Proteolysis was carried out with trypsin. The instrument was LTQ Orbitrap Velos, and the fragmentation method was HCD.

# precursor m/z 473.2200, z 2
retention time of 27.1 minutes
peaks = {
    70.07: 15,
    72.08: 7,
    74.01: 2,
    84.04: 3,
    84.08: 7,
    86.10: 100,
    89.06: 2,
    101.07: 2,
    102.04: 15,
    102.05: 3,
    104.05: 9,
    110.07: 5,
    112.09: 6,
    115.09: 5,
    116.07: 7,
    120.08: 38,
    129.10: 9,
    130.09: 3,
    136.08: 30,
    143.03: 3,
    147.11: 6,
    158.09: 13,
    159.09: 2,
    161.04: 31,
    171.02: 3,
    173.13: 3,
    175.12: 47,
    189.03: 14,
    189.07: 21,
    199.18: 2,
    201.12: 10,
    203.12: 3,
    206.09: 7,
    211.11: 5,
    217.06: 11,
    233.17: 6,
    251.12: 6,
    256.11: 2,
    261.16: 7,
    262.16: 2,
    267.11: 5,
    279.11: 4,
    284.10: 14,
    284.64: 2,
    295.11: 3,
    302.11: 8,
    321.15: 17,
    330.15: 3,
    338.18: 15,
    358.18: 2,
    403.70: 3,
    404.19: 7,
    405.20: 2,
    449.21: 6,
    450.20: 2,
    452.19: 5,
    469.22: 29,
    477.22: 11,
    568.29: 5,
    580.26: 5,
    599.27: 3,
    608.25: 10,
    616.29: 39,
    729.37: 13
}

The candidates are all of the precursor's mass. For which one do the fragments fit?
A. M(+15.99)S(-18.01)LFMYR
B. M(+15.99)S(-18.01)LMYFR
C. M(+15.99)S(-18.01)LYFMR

Option: A; peptide: M(+15.99)S(-18.01)LFMYR. Match counts for b and y ions: 9 for A, 5 for B and 5 for C.

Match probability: 0.90
Fragment assignments:
175.12 y1
338.18 y2
469.22 y3
616.29 y4
729.37 y5
217.06 b2
330.15 b3
477.22 b4
608.25 b5
158.09 y1-17
321.15 y2-17
452.19 y3-17
599.27 y4-17
189.07 a2
580.26 a5
251.12 internal FM-28
261.16 internal LF
279.11 internal FM
295.11 internal MY
86.10 imm L/I
104.05 imm M
112.09 imm R-17
120.08 imm F
136.08 imm Y